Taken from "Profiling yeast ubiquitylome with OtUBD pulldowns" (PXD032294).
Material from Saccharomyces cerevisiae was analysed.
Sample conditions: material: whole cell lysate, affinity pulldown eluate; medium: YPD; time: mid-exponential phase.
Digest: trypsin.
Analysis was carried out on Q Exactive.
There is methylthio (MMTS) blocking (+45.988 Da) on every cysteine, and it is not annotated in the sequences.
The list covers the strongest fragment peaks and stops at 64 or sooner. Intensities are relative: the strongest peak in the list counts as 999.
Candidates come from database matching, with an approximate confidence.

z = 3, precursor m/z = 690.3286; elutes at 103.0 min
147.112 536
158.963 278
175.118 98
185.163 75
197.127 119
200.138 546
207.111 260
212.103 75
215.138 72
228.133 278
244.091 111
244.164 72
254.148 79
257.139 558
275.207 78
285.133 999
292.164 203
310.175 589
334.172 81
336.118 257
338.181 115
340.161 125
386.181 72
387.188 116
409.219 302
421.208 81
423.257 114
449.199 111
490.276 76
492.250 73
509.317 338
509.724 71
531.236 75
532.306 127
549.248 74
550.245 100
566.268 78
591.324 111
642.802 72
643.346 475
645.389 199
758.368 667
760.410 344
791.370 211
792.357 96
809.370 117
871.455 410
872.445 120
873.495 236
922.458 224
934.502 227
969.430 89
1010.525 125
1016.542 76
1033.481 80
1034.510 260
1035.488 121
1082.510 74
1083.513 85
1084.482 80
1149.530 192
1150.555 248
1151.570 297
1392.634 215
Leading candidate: HFTYKNEDYIDGYLYK
Certainty: confident, 99%
Mods: none
Elemental formula: C98H133N21O29
Calculated mass: 2067.9578 Da
Matched intensity: 50%
Cleavages seen: 13 of 15
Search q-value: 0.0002
Source protein: Transcription elongation factor SPT5 (SPT5, P27692)
Residues whose order the peaks leave open: H1-F2, G12-Y13
Identified fragments: 147.11 y1, 244.09 internal NE, 257.14 a2, 285.13 b2, 292.16 y2-H2O, 310.18 y2, 334.17 internal GYL, 336.12 internal DGY, 386.18 b3, 387.19 b6-H2O 2+, 423.26 y3, 449.20 internal YIDG, 509.72 b8-NH3 2+, 531.24 b4-H2O, 549.25 b4, 566.27 y9-H2O 2+, 643.35 y5, 758.37 y6, 791.37 b6, 871.46 y7, 1034.51 y8, 1149.53 y9, 1392.63 y11